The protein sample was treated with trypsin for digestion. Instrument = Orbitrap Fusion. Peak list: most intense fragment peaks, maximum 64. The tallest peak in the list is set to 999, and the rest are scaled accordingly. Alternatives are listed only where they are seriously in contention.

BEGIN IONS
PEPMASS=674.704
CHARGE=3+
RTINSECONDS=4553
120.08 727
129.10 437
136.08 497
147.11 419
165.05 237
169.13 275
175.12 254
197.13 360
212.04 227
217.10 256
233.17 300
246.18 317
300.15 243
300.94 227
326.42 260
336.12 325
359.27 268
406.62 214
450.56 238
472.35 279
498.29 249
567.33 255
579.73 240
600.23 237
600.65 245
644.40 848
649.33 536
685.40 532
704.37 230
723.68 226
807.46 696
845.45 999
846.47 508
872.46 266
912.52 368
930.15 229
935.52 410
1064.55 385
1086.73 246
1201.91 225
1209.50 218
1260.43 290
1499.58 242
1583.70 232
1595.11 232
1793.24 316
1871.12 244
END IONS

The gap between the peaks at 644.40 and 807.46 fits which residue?
The interval measures 163.06 and matches tyrosine (Y), residue mass 163.06.

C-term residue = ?
K, lysine.

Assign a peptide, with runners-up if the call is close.
LKEMFPVIEQYGDILVK
Confidence: 99%
Could also be: none

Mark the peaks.
immonium F 120.08
y1-H2O 129.10
immonium Y 136.08
y1 147.11
y2 246.18
YGD internal 336.12
y3 359.27
y4 472.35
y6 644.40
b5 649.33
y7 807.46
b7 845.45
y8 935.52
y9 1064.55